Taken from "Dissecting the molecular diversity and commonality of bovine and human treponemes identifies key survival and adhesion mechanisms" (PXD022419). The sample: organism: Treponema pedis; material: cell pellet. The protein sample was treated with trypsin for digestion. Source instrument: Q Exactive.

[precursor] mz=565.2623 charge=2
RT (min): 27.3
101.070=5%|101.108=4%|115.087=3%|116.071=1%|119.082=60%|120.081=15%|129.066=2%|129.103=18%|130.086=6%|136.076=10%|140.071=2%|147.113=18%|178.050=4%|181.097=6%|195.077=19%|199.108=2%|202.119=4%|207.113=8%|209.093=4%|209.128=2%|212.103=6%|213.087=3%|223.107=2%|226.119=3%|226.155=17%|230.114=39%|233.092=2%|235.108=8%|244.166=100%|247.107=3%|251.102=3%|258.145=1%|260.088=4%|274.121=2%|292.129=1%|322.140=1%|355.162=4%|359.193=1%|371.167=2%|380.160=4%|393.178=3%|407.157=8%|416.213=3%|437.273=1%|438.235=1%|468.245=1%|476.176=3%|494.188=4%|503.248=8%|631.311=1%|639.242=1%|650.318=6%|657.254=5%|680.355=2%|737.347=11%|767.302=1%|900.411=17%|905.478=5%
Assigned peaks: 147.113 = y1; 244.166 = y2; 359.193 = y3; 416.213 = y4; 503.248 = y5; 650.318 = y6; 737.347 = y7; 900.411 = y8; 230.114 = b2; 393.178 = b3; 129.103 = y1-H2O; 130.086 = y1-NH3; 226.155 = y2-H2O; 212.103 = b2-H2O; 213.087 = b2-NH3; 202.119 = a2; 207.113 = int. SF-CO; 223.107 = int. YS-CO; 233.092 = int. YS-H2O; 235.108 = int. SF; 251.102 = int. YS; 260.088 = int. SGD; 292.129 = int. QY; 322.140 = int. SFS; 407.157 = int. FSGD; 101.070 = imm. Q; 101.108 = imm. K; 120.081 = imm. F; 136.076 = imm. Y
Suggested sequence: TQYSFSGDPK [99%]
PTMs: none | Elemental formula: C50H72N12O18 | Share of listed intensity explained: 69% | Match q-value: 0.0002 | Measured neutral mass: 1128.510 Da